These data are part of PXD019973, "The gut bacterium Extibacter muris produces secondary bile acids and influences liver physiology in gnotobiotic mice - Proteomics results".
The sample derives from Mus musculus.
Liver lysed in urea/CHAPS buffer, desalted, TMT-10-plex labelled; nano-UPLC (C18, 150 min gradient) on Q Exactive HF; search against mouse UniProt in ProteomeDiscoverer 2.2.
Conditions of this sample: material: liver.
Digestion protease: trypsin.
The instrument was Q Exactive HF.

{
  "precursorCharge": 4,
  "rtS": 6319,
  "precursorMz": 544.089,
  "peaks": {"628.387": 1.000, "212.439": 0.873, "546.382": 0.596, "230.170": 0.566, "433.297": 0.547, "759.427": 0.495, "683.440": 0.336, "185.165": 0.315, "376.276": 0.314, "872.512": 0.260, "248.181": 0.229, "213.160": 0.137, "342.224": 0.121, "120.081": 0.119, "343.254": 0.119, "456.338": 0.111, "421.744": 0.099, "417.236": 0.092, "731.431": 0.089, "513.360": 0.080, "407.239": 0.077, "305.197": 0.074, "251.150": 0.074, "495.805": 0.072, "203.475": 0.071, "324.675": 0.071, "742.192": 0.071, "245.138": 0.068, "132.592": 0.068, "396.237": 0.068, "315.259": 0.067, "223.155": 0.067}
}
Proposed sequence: [+229.1629]-LLGN[+0.9840]MIVIVLGHHLGK[+229.1629] (prob. 99%)
Molecular formula: C95[13C]8H175N23[15N]2O23S | Calculated monoisotopic mass: 2172.3222 Da | Matched intensity: 74% | Bonds covered: 11 of 15
Peak annotations:
376.28  y1
433.30  y2
546.38  y3
683.44  y4
342.22  y4²⁺
495.81  y7²⁺
343.25  b1
456.34  b2
513.36  b3
628.39  b4
759.43  b5
872.51  b6
315.26  a1
731.43  a5
185.17  int. IV-CO
213.16  int. IV
223.16  int. HL-CO
251.15  int. HL
407.24  int. VLGH
230.17  intact tag